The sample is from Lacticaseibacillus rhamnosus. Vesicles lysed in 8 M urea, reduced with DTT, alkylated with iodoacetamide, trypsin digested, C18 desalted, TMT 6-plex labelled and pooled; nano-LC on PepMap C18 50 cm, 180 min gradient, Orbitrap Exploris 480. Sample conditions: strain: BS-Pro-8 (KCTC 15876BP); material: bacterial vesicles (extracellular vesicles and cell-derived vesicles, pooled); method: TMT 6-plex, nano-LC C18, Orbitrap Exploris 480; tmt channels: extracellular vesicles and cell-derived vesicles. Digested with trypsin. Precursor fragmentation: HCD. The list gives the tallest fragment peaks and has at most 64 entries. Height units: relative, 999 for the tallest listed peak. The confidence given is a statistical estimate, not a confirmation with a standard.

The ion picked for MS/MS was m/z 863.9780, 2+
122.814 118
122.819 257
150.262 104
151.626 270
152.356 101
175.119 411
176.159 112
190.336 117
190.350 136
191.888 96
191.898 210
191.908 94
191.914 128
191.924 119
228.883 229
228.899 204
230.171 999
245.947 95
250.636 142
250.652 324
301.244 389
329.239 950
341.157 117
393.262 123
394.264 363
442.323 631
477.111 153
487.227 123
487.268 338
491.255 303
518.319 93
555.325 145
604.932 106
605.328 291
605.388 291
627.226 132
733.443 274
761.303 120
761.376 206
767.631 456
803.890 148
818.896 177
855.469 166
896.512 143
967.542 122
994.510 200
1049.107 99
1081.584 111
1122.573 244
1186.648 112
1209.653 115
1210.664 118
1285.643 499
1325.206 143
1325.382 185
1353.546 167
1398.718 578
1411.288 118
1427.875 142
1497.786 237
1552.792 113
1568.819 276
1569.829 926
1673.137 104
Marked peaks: 175.12 = y1, 230.17 = intact tag, 301.24 = a1, 329.24 = b1, 442.32 = b2, 518.32 = y4, 605.39 = b3, 733.44 = b4, 855.47 = precursor-NH3^2, 896.51 = b5, 967.54 = b6, 994.51 = y8, 1081.58 = b7, 1122.57 = y9, 1209.65 = b8, 1210.66 = b8 M+1, 1285.64 = y10, 1398.72 = y11
Top candidate: (+229.16)-VIYQYANQLVMR
Reliability: very strong, 99%
Elemental formula: C76[13C]4H128N19[15N]O20S
Calculated mass: 1725.9439 Da
Precursor error: -1.4 ppm
Intensity explained: 42%
Cleavages seen: 9 of 11
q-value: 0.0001
Neutral mass: 1725.941 Da
Residues whose order the peaks leave open: L9-M11